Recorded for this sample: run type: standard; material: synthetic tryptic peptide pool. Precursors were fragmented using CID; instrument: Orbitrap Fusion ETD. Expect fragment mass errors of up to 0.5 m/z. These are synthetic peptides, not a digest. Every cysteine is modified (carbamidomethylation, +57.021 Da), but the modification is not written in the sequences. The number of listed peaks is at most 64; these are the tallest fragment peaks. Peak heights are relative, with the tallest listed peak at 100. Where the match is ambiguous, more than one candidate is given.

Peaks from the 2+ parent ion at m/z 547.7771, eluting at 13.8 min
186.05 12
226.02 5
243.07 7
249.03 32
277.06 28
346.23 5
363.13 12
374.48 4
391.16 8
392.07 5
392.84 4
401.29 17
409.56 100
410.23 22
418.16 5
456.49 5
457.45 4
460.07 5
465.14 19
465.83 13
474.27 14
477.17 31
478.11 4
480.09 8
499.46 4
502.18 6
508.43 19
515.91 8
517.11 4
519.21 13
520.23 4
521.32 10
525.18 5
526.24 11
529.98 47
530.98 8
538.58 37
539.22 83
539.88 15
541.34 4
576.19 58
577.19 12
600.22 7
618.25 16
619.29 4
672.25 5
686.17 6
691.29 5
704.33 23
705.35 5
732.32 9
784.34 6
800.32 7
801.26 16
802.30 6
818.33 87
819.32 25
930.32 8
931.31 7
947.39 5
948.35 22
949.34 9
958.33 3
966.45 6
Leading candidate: FENKVNSEK
Chance of being right: 99%
Theoretical neutral mass: 1093.5404 Da | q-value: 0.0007 | Neutral mass: 1093.540 Da | Order not shown by the fragments: S7-E8
Peak labels: 249.03 (a2); 277.06 (b2); 363.13 (y3 or a3); 391.16 (b3); 409.56 (y7^2); 460.07 (y4-NH3); 474.27 (y8^2); 477.17 (y4); 478.11 (y4 iso1); 502.18 (b4-NH3); 519.21 (b4); 520.23 (b4 iso1); 538.58 (p-H2O^2); 576.19 (y5); 577.19 (y5 iso1); 600.22 (b5-H2O); 618.25 (b5); 619.29 (b5 iso1); 704.33 (y6); 705.35 (y6 iso1); 732.32 (b6); 800.32 (y7-H2O); 801.26 (b7-H2O or y7-NH3); 818.33 (y7); 947.39 (y8); 948.35 (b8); 949.34 (b8 iso1)